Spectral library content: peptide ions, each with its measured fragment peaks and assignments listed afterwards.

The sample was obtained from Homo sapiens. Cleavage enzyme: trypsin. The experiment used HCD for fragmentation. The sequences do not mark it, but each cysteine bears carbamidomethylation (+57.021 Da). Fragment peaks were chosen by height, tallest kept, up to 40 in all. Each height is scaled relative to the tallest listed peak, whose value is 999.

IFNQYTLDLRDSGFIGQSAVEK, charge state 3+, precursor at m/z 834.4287
1121.561;999 (y20²⁺ 13C),
233.165;692 (a2),
1121.062;652 (y20²⁺),
1000.012;648 (y18²⁺),
918.477;594 (y17²⁺),
718.373;399 (y7),
754.402;391 (y14²⁺ 13C),
753.898;381 (y14²⁺),
1064.542;365,
726.387;346,
261.160;267 (b2),
1112.543;195 (y20-NH3²⁺),
1194.596;192 (y21²⁺),
811.411;189 (y15²⁺),
869.476;174,
867.953;172 (y16²⁺),
243.110;171 (internal-NQ),
258.146;166 (y2-H2O),
831.462;160 (y8),
725.380;151,
533.294;131 (y5),
276.156;129 (y2),
1064.034;125 (b19²⁺),
757.397;122,
1055.522;118 (b19-NH3²⁺),
620.843;112,
991.498;103 (y18-NH3²⁺),
1104.052;103,
770.416;100,
1074.555;100,
240.134;99,
1118.562;97,
392.229;97,
1281.628;94,
226.083;94,
517.282;92,
1507.750;91,
262.118;90 (internal-FN),
1035.551;90 (y10),
1523.753;56 (b13)
Probability: 99%